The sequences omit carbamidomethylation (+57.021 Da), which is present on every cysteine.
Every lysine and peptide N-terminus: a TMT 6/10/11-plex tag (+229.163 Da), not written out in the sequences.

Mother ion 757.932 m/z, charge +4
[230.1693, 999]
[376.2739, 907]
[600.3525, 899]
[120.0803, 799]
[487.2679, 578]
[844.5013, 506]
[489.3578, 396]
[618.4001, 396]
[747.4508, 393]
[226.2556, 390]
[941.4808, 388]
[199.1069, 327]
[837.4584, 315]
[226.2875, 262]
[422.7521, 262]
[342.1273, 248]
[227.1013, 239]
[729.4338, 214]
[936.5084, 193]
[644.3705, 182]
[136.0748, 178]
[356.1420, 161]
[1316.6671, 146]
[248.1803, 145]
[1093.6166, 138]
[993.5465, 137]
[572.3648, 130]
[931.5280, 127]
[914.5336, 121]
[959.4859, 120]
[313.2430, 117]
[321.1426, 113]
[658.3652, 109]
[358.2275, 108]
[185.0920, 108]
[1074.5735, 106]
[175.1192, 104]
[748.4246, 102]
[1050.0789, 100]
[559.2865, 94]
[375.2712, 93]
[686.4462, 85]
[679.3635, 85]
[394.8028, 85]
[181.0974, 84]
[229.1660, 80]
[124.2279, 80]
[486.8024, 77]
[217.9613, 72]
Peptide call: QEIPEDFLDKPTLLSPEELK
Conf.: confident
Molecular formula: C130[13C]12H229N26[15N]3O42
Intensity explained: 76%
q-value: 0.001
Protein: E3 ubiquitin-protein ligase RNF146 (RNF146, Q9NTX7)
Location: 76-95
Taxon: Homo sapiens
Residues whose order the peaks leave open: P4-D6, F7-L8, P11-T12
Interpreted peaks:
[230.1693, 999] tag ion
[376.2739, 907] y1
[600.3525, 899] b3
[120.0803, 799] F immonium
[487.2679, 578] b2
[844.5013, 506] y5
[489.3578, 396] y2
[618.4001, 396] y3
[747.4508, 393] y4
[226.2556, 390] ?
[941.4808, 388] b6
[199.1069, 327] int. PT
[837.4584, 315] b10++
[226.2875, 262] ?
[422.7521, 262] y5++
[342.1273, 248] int. PED
[227.1013, 239] int. PE
[729.4338, 214] y4-H2O
[936.5084, 193] b12++
[644.3705, 182] ?
[136.0748, 178] ?
[356.1420, 161] int. PEE
[1316.6671, 146] b9
[248.1803, 145] ?
[1093.6166, 138] y15-NH3++
[993.5465, 137] ?
[572.3648, 130] a3
[931.5280, 127] y6
[914.5336, 121] y12++
[959.4859, 120] ?
[313.2430, 117] ?
[321.1426, 113] ?
[658.3652, 109] ?
[358.2275, 108] b1
[185.0920, 108] int. SP
[1074.5735, 106] ?
[175.1192, 104] ?
[748.4246, 102] ?
[1050.0789, 100] ?
[559.2865, 94] ?
[375.2712, 93] ?
[686.4462, 85] ?
[679.3635, 85] ?
[394.8028, 85] ?
[181.0974, 84] int. PT-H2O
[229.1660, 80] ?
[124.2279, 80] ?
[486.8024, 77] ?
[217.9613, 72] ?

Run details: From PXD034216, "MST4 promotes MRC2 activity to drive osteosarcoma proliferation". The sample comes from Homo sapiens. Conditions of this sample: strain: SaOS-2; material: osteosarcoma cells; tmt mix: MST4 overexpression and empty vector control, three replicates each. The proteins had been digested by trypsin. Mass spectrometer Orbitrap Fusion, fragmentation HCD.